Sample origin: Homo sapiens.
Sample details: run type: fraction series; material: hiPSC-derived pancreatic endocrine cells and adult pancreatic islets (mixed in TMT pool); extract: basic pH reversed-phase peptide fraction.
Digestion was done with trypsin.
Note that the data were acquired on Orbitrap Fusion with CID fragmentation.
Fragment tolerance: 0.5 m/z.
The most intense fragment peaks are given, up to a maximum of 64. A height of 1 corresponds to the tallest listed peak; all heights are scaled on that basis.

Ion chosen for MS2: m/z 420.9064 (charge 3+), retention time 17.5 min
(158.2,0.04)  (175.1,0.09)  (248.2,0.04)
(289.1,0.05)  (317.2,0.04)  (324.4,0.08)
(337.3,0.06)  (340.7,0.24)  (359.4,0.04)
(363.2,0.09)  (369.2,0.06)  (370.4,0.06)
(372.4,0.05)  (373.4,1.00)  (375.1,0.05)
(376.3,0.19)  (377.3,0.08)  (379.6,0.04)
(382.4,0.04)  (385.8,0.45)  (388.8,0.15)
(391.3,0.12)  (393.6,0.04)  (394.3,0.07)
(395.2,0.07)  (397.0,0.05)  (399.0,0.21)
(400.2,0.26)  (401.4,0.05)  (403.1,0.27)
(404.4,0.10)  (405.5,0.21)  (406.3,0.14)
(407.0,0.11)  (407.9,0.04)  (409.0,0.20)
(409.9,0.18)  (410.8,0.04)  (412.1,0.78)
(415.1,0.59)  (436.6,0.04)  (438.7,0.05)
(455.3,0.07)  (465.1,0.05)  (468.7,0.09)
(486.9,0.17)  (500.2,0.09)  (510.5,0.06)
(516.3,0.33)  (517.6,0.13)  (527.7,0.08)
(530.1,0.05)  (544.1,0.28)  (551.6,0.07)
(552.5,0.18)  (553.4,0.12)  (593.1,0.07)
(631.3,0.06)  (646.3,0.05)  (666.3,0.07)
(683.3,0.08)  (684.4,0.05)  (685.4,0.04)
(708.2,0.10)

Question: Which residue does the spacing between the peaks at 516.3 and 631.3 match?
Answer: For a gap of 115.0, the match is aspartate (D), with residue mass 115.0.

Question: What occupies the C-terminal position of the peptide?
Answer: Arginine (R).

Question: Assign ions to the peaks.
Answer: 175.1 is y(1) | 289.1 is y(2) | 516.3 is y(4) | 631.3 is y(5) | 486.9 is b(6)^2+ | 544.1 is b(7)^2+ | 400.2 is y(3)-NH3 | 500.2 is b(2)-NH3 | 415.1 is parent-H2O^3+ | 401.4 is y(3)-NH3 isotope

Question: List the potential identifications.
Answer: (tmt)-RMIDVQNR (confidence 0.98)

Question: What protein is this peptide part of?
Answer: GDP-L-fucose synthase (GFUS, Q13630), residues 148 to 155.

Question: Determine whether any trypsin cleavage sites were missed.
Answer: 1 left uncut: after R1.

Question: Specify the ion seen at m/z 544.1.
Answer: The peak at m/z 544.1 belongs to b(7)^2+, i.e. the first 7 residues (RMIDVQN), charge 2+.